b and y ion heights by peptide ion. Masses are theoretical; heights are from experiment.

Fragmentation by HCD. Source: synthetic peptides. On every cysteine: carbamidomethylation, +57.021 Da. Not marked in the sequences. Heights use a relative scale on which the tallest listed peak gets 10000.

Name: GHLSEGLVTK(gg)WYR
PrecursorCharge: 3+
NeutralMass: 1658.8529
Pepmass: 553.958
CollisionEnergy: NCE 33
peaks:
  175.119: 2200  # y1
  195.088: 3799  # b2
  308.172: 2000  # b3
  338.182: 2500  # y2
  383.703: 500  # y4++
  395.204: 600  # b4
  434.227: 2300  # y5++
  483.761: 400  # y6++
  524.262: 7100  # y3
  581.268: 3899  # b6
  694.352: 7100  # b7
  766.399: 4500  # y4
  793.420: 2100  # b8
  867.447: 10000  # y5
  894.468: 400  # b9
  966.516: 2400  # y6
  1136.606: 500  # b10

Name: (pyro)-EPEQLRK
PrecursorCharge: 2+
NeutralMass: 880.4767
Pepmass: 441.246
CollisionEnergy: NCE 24
peaks:
  147.113: 8599  # y1
  209.092: 8799  # b2
  272.682: 3301  # y4++
  303.214: 9302  # y2
  337.203: 5000  # y5++
  338.135: 5000  # b3
  368.193: 1600  # b6++
  385.730: 1400  # y6++
  416.298: 10000  # y3
  466.193: 6802  # b4
  544.357: 7798  # y4
  579.277: 1700  # b5
  673.399: 3501  # y5
  735.378: 7002  # b6

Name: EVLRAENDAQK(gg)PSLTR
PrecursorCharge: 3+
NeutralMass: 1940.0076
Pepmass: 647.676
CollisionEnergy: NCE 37
peaks:
  175.119: 900  # y1
  229.118: 300  # b2
  276.167: 300  # y2
  287.171: 500  # y5++
  389.251: 400  # y3
  408.240: 200  # y6++
  476.283: 1200  # y4
  498.303: 300  # b4
  573.336: 10000  # y5
  698.383: 500  # b6
  812.426: 300  # b7
  815.473: 1500  # y6
  927.453: 3000  # b8
  943.532: 600  # y7
  998.490: 1200  # b9
  1126.549: 1300  # b10

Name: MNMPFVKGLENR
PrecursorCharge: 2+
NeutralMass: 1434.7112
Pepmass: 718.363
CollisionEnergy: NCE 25
peaks:
  175.119: 400  # y1
  246.091: 6602  # b2
  289.162: 1899  # y2
  377.131: 1801  # b3
  408.240: 100  # y7++
  418.204: 400  # y3
  481.775: 300  # y8++
  530.301: 10000  # y9++
  531.289: 200  # y4
  588.310: 3799  # y5
  595.821: 4399  # y10++
  621.252: 400  # b5
  652.843: 1400  # y11++
  716.405: 3401  # y6
  720.321: 900  # b6
  815.473: 1100  # y7
  848.416: 100  # b7
  962.542: 1100  # y8
  1018.521: 200  # b9
  1059.595: 7300  # y9
  1147.564: 800  # b10
  1190.635: 700  # y10
  1261.607: 100  # b11
  1304.678: 200  # y11

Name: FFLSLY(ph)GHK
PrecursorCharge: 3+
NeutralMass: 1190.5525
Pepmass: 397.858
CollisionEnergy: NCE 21
peaks:
  147.113: 300  # y1
  292.615: 200  # y4++
  295.144: 1801  # b2
  341.193: 800  # y3
  349.157: 800  # y5++
  392.673: 2800  # y6++
  408.228: 200  # b3
  449.215: 10000  # y7++
  495.260: 300  # b4
  522.749: 5200  # y8++
  584.223: 1700  # y4
  697.307: 1600  # y5
  784.339: 3999  # y6
  897.423: 200  # y7

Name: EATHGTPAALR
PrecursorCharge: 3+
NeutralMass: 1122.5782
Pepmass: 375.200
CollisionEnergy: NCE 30
peaks:
  175.119: 4700  # y1
  264.169: 3000  # y5++
  288.203: 2800  # y2
  359.240: 10000  # y3
  411.733: 400  # y8++
  430.277: 9102  # y4
  439.194: 100  # b4
  496.215: 300  # b5
  527.330: 4900  # y5
  597.263: 500  # b6
  685.399: 700  # y7

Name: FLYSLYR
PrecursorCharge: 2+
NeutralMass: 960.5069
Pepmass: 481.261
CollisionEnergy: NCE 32
peaks:
  175.119: 1000  # y1
  261.160: 1300  # b2
  338.182: 400  # y2
  451.266: 700  # y3
  538.298: 3201  # y4
  701.362: 10000  # y5
  814.446: 1300  # y6

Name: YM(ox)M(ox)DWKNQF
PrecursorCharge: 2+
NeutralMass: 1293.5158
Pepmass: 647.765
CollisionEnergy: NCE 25
peaks:
  166.086: 2400  # y1
  294.145: 3000  # y2
  311.106: 5200  # b2
  408.188: 2200  # y3
  458.141: 2100  # b3
  536.283: 3501  # y4
  565.226: 10000  # b8++
  566.234: 4199  # y8++
  573.168: 4800  # b4
  722.362: 3301  # y5
  759.248: 4099  # b5
  837.389: 2500  # y6
  887.343: 1600  # b6
  984.424: 9399  # y7
  1001.386: 3201  # b7

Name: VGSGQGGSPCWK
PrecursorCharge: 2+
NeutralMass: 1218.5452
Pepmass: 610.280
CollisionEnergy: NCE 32
peaks:
  147.113: 1300  # y1
  157.097: 2800  # b2
  244.129: 1300  # b3
  301.151: 500  # b4
  333.192: 2300  # y2
  429.209: 600  # b5
  460.208: 400  # y8++
  488.719: 200  # y9++
  493.223: 800  # y3
  532.235: 300  # y10++
  560.746: 200  # y11++
  590.276: 6602  # y4
  630.284: 200  # b8
  677.308: 1200  # y5
  734.329: 2400  # y6
  791.350: 10000  # y7
  919.409: 700  # y8
  976.431: 1700  # y9
  1063.463: 900  # y10
  1120.484: 1700  # y11